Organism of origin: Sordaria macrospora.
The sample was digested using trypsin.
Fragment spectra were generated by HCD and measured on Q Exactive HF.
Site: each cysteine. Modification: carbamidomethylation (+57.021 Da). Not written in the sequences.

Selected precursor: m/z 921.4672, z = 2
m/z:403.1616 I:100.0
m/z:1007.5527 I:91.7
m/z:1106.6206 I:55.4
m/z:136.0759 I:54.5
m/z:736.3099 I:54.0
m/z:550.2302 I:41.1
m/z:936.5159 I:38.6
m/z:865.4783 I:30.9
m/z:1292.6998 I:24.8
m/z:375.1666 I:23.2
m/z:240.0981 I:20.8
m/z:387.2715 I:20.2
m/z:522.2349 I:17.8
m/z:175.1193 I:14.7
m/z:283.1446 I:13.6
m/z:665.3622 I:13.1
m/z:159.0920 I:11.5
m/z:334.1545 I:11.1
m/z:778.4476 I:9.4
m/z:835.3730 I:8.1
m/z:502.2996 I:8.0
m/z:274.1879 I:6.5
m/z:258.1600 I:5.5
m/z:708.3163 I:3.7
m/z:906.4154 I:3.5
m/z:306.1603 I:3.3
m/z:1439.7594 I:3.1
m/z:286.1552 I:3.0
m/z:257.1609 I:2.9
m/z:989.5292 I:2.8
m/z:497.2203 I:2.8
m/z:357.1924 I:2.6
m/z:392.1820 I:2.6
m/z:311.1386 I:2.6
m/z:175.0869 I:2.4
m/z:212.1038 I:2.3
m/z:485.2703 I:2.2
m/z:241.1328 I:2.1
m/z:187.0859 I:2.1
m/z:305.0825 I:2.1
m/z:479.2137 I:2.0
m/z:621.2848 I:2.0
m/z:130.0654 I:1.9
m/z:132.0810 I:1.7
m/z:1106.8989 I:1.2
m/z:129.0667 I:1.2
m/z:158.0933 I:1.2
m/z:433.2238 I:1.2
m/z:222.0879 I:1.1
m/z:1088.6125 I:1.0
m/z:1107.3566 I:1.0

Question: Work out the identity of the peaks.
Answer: 175.1193 [y1]; 274.1879 [y2]; 387.2715 [y3]; 502.2996 [y4]; 665.3622 [y5]; 778.4476 [y6]; 865.4783 [y7]; 936.5159 [y8]; 1007.5527 [y9]; 1106.6206 [y10]; 1292.6998 [y11]; 1439.7594 [y12]; 240.0981 [b2]; 403.1616 [b3]; 550.2302 [b4]; 736.3099 [b5]; 835.3730 [b6]; 906.4154 [b7]; 158.0933 [y1-NH3]; 257.1609 [y2-NH3]; 485.2703 [y4-NH3]; 1088.6125 [y10-H2O]; 222.0879 [b2-H2O]; 212.1038 [a2]; 375.1666 [a3]; 522.2349 [a4]; 708.3163 [a5]; 258.1600 [int. WV-CO]; 283.1446 [int. YF-CO]; 286.1552 [int. WV]; 306.1603 [int. FW-CO]; 311.1386 [int. YF]; 334.1545 [int. FW]; 357.1924 [int. WVA]; 392.1820 [int. LYD]; 433.2238 [int. FWV]; 479.2137 [int. SLYD]; 497.2203 [int. YFW]; 136.0759 [Imm-Y]; 159.0920 [Imm-W]

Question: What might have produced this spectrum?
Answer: (pyro)-QQYFWVAASLYDIVR (99%)

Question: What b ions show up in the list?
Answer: b2, b3, b4, b5, b6 and b7.